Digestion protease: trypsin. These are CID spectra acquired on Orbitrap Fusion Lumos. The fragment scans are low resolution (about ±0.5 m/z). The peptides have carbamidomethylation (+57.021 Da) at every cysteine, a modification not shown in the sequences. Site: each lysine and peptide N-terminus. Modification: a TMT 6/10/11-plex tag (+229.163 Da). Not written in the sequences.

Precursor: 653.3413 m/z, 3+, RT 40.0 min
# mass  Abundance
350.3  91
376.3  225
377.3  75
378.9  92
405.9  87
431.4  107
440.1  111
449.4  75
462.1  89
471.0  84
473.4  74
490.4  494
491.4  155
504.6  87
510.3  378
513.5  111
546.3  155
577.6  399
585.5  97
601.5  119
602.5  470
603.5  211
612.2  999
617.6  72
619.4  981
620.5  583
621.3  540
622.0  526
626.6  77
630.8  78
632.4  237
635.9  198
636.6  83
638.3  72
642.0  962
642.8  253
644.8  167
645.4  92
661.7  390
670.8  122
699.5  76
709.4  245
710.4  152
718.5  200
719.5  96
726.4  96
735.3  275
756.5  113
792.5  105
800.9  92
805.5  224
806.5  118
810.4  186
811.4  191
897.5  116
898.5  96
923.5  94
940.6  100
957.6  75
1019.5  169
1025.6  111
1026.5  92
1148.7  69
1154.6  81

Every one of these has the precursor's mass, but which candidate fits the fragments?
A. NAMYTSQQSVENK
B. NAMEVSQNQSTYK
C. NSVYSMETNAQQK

Answer: A
In terms of matched b and y ions, the counts are 11 for A, 3 for B and 4 for C.

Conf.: 0.99
Interpreted peaks: 376.3 [y1], 490.4 [y2], 619.4 [y3], 718.5 [y4], 805.5 [y5], 1148.7 [y8], 546.3 [b3], 709.4 [b4], 810.4 [b5], 897.5 [b6], 449.4 [b6²⁺], 1025.6 [b7], 513.5 [b7²⁺], 577.6 [b8²⁺], 473.4 [y2-NH3], 377.3 [y1 M+1], 491.4 [y2 M+1], 719.5 [y4 M+1], 806.5 [y5 M+1], 1026.5 [b7 M+1]